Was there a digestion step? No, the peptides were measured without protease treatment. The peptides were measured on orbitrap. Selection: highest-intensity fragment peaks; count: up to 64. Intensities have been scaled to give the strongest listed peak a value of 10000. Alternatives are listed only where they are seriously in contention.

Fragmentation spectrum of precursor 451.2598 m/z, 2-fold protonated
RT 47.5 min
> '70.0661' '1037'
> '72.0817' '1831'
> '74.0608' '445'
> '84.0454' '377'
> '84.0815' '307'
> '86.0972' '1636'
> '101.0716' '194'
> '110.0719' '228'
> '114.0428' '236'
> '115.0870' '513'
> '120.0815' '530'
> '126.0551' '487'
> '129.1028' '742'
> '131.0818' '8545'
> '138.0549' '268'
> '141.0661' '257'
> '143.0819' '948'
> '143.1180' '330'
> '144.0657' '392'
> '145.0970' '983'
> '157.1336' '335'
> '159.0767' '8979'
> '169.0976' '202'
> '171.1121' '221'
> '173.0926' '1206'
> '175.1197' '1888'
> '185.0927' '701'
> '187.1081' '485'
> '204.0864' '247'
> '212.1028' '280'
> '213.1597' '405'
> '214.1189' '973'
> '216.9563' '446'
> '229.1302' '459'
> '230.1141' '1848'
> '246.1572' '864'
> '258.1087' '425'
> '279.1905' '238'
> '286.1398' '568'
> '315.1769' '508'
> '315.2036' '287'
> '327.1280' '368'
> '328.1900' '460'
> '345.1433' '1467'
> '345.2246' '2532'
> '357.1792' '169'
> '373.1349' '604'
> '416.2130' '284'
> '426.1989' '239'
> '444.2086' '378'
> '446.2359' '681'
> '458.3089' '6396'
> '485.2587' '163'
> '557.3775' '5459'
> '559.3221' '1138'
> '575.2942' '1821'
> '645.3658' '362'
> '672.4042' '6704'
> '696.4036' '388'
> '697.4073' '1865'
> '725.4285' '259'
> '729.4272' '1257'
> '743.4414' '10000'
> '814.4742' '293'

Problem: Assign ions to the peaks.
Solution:
72.08	Imm-V
86.10	Imm-L/I
115.09	internal-AA-CO
131.08	a2
141.07	b2-H2O
143.08	internal-AA
143.12	internal-VA-CO
159.08	b2
171.11	internal-VA
175.12	y1
212.10	b3-H2O
213.16	internal-VL
229.13	y2-NH3
230.11	b3
246.16	y2
258.11	internal-AAD
279.19	y5++
286.14	internal-ADV
327.13	b4-H2O
328.19	y6-NH3++
345.14	b4
345.22	y3
357.18	internal-AADV
416.21	a5
426.20	b5-H2O
444.21	b5
458.31	y4
557.38	y5
672.40	y6
725.43	y7-H2O
743.44	y7
814.47	y8

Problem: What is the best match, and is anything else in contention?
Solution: SAADVLVAR
Est. probability: 0.99
Close rivals: -

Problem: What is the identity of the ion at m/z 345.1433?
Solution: It is b4 at m/z 345.1433: the first 4 residues (SAAD), charge 1+.

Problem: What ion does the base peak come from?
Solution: The signal at m/z 743.4414 corresponds to y7, namely the last 7 residues (ADVLVAR), charge 1+.

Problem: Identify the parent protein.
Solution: Tether containing UBX domain for GLUT4 (ASPSCR1, Q9BZE9), residues 484 to 492.

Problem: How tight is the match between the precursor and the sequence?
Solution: Calculation gives m/z 451.2587, hence an error of +2.4 ppm.